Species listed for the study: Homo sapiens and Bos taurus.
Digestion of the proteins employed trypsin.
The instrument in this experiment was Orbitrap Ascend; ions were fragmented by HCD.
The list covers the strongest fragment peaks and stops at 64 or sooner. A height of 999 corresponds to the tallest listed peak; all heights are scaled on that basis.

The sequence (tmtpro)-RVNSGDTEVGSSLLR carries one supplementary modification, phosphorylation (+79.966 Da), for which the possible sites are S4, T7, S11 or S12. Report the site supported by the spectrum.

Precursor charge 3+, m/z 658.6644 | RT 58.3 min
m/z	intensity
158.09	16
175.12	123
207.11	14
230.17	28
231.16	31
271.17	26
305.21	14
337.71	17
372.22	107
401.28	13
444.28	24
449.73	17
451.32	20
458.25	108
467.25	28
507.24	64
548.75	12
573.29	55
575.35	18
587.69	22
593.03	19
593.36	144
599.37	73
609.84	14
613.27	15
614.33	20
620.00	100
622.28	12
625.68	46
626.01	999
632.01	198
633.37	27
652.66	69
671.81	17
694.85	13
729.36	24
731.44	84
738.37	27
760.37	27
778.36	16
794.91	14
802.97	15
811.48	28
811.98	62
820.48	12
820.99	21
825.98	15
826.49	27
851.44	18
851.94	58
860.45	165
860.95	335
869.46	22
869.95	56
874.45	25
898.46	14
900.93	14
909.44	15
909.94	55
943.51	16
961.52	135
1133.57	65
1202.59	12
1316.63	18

The modification must be on S4, not on T7, to fit b6++ at 507.24, y9 at 961.52 and y11 at 1133.57. Judged by y7 at 731.44, y9 at 961.52 and y11 at 1133.57, the fit is to S4 and not to S11. Compatible with y7 at 731.44, y9 at 961.52 and y11 at 1133.57: S4. Not compatible: S12. Position of the modification: S4. Written out: (tmtpro)-RVNS(ph)GDTEVGSSLLR.

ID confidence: 0.99
Peak labels:
158.09  y1-NH3
175.12  y1
231.16  b1++
271.17  y2-NH3
305.21  whole tag
337.71  b3++
372.22  b4-H3PO4++
401.28  y3
458.25  b6-H3PO4++
507.24  b6++
548.75  b7-H2O++
573.29  b8-H3PO4++
575.35  y5
613.27  b8-H2O++
622.28  b8++
626.01  p-H3PO4+++
652.66  p-H2O+++
671.81  b9++
694.85  b11-H3PO4++
731.44  y7
738.37  b12-H3PO4++
794.91  b13-H3PO4++
851.44  b14-H3PO4++
943.51  y9-H2O
961.52  y9
1133.57  y11
1202.59  y12-H3PO4
1316.63  y13-H3PO4